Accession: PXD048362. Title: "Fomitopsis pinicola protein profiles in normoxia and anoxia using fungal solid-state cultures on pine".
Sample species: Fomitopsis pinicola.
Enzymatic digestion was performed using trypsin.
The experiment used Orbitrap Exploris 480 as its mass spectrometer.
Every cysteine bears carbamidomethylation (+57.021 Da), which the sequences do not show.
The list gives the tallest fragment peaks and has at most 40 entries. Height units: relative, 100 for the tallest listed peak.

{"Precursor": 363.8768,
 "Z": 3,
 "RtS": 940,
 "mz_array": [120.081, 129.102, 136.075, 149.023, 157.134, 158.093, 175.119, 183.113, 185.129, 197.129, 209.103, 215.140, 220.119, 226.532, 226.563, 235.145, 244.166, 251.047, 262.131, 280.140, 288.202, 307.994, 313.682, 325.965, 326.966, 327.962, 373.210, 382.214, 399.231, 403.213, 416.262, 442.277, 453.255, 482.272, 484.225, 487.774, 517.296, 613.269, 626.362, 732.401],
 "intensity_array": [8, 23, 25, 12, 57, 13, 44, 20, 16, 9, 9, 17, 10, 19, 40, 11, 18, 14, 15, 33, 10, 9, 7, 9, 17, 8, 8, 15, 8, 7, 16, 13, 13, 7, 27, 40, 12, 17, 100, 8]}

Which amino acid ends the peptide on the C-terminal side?
R, that is, arginine.

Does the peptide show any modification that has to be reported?
Modifications to report: none.

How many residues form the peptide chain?
11 residues long.

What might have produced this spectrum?
1. ALAAHPSPAVR (secure)

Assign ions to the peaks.
626.362 [y6], 157.134 [a2], 175.119 [y1], 280.140 [int(AAH)], 185.129 [b2], 382.214 [y7++], 453.255 [y9++], 442.277 [y4], 158.093 [y1-NH3], 313.682 [y6++]

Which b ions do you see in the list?
b2.

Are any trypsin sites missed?
No missed sites.